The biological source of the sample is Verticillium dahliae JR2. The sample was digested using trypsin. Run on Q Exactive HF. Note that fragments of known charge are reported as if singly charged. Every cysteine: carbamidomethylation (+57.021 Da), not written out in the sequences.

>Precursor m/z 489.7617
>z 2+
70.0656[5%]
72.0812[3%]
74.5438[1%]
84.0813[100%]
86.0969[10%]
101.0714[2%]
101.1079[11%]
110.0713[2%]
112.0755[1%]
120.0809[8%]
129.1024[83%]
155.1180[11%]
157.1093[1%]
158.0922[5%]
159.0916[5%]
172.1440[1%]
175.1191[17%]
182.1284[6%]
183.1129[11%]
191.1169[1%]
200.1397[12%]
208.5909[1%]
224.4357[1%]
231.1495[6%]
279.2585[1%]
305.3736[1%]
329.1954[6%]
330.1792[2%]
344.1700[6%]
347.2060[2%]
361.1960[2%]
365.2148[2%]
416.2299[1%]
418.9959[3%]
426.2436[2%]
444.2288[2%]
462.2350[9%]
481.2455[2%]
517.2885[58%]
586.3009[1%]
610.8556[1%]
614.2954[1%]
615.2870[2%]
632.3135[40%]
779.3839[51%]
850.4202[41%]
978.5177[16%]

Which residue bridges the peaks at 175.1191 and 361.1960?
The two peaks differ by 186.0769; this matches tryptophan (W), residue mass 186.0793.

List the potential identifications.
KAFN[Deamidated]GVWR
Match probability: 99%
Alternative assignments: none in contention

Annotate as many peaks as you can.
175.1191: y1 | 361.1960: y2 | 517.2885: y4 | 632.3135: y5 | 779.3839: y6 | 850.4202: y7 | 200.1397: b2 | 347.2060: b3 | 462.2350: b4 | 157.1093: y1-H2O | 158.0922: y1-NH3 | 344.1700: y2-NH3 | 615.2870: y5-NH3 | 182.1284: b2-H2O | 183.1129: b2-NH3 | 329.1954: b3-H2O | 330.1792: b3-NH3 | 444.2288: b4-H2O | 101.1079: a1 | 172.1440: a2 | 481.2455: precursor-NH3^2 | 978.5177: precursor | 72.0812: immonium V | 84.0813: immonium K-NH3 | 120.0809: immonium F | 159.0916: immonium W